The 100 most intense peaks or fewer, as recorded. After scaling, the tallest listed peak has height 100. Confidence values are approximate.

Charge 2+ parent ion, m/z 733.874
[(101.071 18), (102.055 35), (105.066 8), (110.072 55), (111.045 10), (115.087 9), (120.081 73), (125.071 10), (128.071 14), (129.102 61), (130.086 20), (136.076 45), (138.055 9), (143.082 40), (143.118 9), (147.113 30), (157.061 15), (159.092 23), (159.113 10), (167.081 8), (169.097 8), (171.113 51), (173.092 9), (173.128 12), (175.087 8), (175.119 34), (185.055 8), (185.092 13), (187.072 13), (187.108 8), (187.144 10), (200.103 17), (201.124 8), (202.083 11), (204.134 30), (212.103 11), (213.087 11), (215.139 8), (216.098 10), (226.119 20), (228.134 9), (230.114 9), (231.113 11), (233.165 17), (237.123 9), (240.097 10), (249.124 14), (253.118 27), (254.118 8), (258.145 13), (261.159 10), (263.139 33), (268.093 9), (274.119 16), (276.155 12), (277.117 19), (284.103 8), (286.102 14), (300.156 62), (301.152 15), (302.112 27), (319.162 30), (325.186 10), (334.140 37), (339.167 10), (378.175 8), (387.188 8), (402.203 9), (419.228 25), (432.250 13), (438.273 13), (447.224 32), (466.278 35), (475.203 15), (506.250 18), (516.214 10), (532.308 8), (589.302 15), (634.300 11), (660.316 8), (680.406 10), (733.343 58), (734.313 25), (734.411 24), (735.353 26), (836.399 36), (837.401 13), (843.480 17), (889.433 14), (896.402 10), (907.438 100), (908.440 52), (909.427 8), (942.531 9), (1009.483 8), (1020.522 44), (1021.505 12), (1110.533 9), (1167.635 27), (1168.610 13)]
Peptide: LGEFIATTQTEEK
Confidence: almost certain
PTMs: none | Chemical formula: C64H103N15O24 | Theoretical neutral mass: 1465.7300 Da | Matched intensity: 39% | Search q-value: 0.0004 | Protein: SD25546p (SMC6, Q9VCB8) | Protein positions: 907-919 | Protein's organism: Drosophila melanogaster | Observed mass: 1465.733 Da
Interpreted peaks:
- 907.438: y8
- 120.081: immonium F
- 300.156: b3
- 129.102: y1-H2O
- 908.440: y8+i
- 171.113: b2
- 1020.522: y9
- 334.140: int(GEF)
- 836.399: y7
- 102.055: immonium E
- 447.224: b4
- 147.113: y1
- 419.228: a4
- 130.086: y1-NH3
- 506.250: y4
- 101.071: immonium Q
- 889.433: y8-H2O
- 258.145: y2-H2O
- 837.401: y7+i
- 276.155: y2
- 634.300: y5
- 143.118: a2
- 387.188: y3-H2O

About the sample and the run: Organism: Drosophila melanogaster. Enzyme: trypsin. MS2 spectra: HCD, acquired on Q Exactive.